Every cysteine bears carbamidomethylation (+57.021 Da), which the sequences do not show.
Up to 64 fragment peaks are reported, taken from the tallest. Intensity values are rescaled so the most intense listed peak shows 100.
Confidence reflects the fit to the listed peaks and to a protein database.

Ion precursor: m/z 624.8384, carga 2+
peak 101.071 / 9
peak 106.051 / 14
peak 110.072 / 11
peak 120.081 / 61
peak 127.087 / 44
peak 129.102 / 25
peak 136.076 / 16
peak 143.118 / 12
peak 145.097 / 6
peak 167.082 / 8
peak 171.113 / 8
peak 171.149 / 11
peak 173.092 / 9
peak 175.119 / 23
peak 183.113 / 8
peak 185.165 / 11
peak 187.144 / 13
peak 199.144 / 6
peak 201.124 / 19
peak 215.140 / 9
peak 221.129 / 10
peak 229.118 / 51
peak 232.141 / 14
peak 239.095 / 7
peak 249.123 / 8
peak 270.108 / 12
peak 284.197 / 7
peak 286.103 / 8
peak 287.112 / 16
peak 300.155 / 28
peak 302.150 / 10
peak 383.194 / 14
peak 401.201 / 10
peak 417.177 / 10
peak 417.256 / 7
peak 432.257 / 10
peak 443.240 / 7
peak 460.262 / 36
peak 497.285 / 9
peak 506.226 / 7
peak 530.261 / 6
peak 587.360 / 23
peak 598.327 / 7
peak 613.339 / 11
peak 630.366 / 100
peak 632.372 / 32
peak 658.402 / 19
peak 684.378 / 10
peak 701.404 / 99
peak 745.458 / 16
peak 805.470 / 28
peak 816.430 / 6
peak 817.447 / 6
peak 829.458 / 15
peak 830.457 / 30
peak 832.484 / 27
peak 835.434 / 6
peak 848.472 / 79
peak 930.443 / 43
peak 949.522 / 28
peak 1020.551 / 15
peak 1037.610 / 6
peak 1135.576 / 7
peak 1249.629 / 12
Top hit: LDATFAGLGK(carb)GR
Estimated probability: 90%
Other possibilities: none in contention
PTMs: carbamylation on K10
Molecular formula: C54H89N17O17
Precursor error: +0.0 ppm
Explained intensity: 55%
Bond coverage: 9 of 11
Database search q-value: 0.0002
Source protein: 2,3-bisphosphoglycerate-independent phosphoglycerate mutase (gpmI, Q9HU53)
Order not fixed by the main ion series: G7-L8, G9-K10
Assigned peaks: y1 at 175.119; y2 at 232.141; y4 at 460.262; y6 at 630.366; y7 at 701.404; y8 at 848.472; y9 at 949.522; y10 at 1020.551; y11 at 1135.576; b2 at 229.118; b3 at 300.155; b4 at 401.201; y4-NH3 at 443.240; y6-NH3 at 613.339; y7-NH3 at 684.378; b4-H2O at 383.194; b5-H2O at 530.261; a2 at 201.124; GL-CO internal at 143.118; AT-CO internal at 145.097; GL internal at 171.113; AT internal at 173.092; TF-CO internal at 221.129; TF internal at 249.123; F immonium at 120.081

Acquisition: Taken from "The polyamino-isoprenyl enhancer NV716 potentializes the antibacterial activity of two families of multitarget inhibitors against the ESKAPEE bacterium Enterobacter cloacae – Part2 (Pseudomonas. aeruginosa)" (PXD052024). The sample was taken from Pseudomonas aeruginosa BWHPSA046. Experimental condition: strain: PAO1; material: total cell lysate; extract: streptavidin enrichment of desthiobiotin-clicked proteins. enzyme=trypsin. The mass spectrometer used for acquisition was Q Exactive Plus. Where isotope peaks gave a fragment's charge, it was converted to its singly charged m/z.